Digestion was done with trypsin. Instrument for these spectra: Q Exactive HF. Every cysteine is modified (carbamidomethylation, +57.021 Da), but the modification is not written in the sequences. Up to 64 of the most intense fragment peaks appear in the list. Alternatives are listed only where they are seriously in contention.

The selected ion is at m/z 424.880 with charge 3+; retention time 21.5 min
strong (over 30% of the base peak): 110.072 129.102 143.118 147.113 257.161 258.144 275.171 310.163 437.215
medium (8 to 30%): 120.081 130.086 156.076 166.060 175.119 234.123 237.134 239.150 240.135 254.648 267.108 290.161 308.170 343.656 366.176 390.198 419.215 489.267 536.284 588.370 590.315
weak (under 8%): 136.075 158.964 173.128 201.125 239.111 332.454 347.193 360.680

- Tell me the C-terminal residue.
  Lysine, written K.

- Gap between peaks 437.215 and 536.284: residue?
  A gap of 99.069 fits valine (V), residue mass 99.068.

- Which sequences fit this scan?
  {"GIHEVM(+15.99)TVDQK": 0.99}

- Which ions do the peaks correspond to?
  {"y1 +K": 147.113, "y2 +Q": 275.171, "y3 +D": 390.198, "y4 +V": 489.267, "y5 +T": 590.315, "b3 +GIH": 308.170, "b4 +E": 437.215, "b5 +V": 536.284, "y1-H2O": 129.102, "y1-NH3": 130.086, "y2-H2O": 257.161, "y2-NH3": 258.144, "b3-H2O": 290.161, "a2": 143.118, "int(TV-CO)": 173.128, "int(TV)": 201.125, "int(HE)": 267.108, "int(HEV)": 366.176, "Imm-H": 110.072}

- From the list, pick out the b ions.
  b3, b4 and b5.

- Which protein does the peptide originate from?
  Aminopeptidase (DPMN_193970, A0A9D3Y1E4), residues 478 to 488.

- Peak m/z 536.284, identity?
  The peak at m/z 536.284 is b5: the first 5 residues (GIHEV), charge 1+.